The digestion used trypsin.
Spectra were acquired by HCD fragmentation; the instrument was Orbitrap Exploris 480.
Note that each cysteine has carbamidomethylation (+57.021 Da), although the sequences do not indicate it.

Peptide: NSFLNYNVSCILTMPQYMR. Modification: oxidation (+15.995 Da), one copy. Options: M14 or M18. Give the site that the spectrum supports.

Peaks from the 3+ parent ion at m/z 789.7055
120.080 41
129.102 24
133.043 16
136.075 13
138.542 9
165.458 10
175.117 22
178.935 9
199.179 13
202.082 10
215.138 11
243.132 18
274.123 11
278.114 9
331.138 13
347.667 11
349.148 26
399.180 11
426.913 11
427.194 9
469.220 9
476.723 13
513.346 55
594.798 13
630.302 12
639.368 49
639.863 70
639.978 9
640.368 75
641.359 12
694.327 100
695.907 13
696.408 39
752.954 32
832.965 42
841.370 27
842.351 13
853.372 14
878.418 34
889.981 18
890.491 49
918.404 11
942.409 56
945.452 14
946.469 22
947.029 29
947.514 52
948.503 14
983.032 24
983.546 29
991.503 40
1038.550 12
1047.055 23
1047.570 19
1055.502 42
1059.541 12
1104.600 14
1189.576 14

There is a fit between y5²⁺ at 347.667, y3 at 469.220 and y5 at 694.327 and M14, and none between y5²⁺ at 347.667, y3 at 469.220 and y5 at 694.327 and M18. M14 bears the modification, and the peptide is NSFLNYNVSCILTM[Oxidation]PQYMR.

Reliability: 0.99
Peak annotations: {"y1": 175.117, "y3": 469.220, "y5": 694.327, "y5²⁺": 347.667, "y6": 841.370, "y7": 942.409, "y8": 1055.502, "b2": 202.082, "b3": 349.148, "b7": 853.372, "y7-CH4SO": 878.418, "b3-H2O": 331.138, "imm F": 120.080, "imm C(cam)": 133.043, "imm Y": 136.075}